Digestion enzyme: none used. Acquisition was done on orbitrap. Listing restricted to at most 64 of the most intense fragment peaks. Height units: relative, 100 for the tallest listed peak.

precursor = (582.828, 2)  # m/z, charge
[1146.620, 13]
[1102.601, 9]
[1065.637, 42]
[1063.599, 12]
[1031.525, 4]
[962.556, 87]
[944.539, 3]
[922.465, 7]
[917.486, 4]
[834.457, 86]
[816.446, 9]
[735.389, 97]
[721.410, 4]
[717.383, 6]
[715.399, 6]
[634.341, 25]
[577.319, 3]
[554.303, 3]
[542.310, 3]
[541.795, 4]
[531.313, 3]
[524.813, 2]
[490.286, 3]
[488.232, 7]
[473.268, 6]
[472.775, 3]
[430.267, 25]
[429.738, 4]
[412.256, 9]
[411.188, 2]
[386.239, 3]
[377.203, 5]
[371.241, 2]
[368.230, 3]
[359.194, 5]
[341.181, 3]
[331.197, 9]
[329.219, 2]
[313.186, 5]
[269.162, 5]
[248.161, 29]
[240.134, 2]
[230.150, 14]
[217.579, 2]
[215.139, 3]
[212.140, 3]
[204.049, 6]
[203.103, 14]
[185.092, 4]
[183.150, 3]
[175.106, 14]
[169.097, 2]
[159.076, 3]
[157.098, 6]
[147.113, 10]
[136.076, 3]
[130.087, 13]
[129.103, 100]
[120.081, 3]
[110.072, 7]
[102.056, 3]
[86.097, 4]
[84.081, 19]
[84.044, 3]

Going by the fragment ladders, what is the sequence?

A precursor at m/z 582.828 with charge 2+ means a neutral mass of 1163.641 Da.

y ions: C-terminus first, starting mass water plus a proton (19.018):
y1 147.113: +128.095 = K
y2 248.161: +101.048 = T
y3 377.203: +129.042 = E
y4 490.286: +113.083 = L/I
y5 577.319: +87.033 = S
y6 634.341: +57.022 = G
y7 735.389: +101.048 = T
y8 834.457: +99.068 = V
y9 962.556: +128.099 = K
y10 1063.599: +101.043 = T
From the final y ion to the whole peptide (MH+): 101.05 = T

b series, N-terminal residue first, counted from a proton (1.007):
b2 203.103: +202.096 = a gap consistent with A + M, or C + V, or T + T
b3 331.197: +128.094 = K
b4 430.267: +99.070 = V
b5 531.313: +101.046 = T
b 917.486: +386.173 = a gap of unknown composition
Final b -> MH+ less water: 229.15 = a gap consistent with K + T

So the match is TTKVTGSLETK, and its mass works out to 1163.640 Da. The steps do not tell L from I, so the letters chosen there are not shown by the ladders.

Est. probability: 99%
Explained peaks:
y1 +K: 147.113
y2 +T: 248.161
y3 +E: 377.203
y4 +L: 490.286
y5 +S: 577.319
y6 +G: 634.341
y7 +T: 735.389
y8 +V: 834.457
y9 +K: 962.556
y10 +T: 1063.599
b2 +TT: 203.103
b3 +K: 331.197
b4 +V: 430.267
b5 +T: 531.313
b9: 917.486
y1-H2O: 129.103
y1-NH3: 130.087
y2-H2O: 230.150
y3-H2O: 359.194
y7-H2O: 717.383
y8-H2O: 816.446
y9-H2O: 944.539
y9-H2O(2+): 472.775
b2-H2O: 185.092
b3-H2O: 313.186
b4-H2O: 412.256
a2: 175.106
internal TG: 159.076
internal TKV: 329.219
internal KVTG: 386.239
Imm-E-H2O: 84.044
Imm-K-NH3: 84.081
Imm-L/I: 86.097
Imm-E: 102.056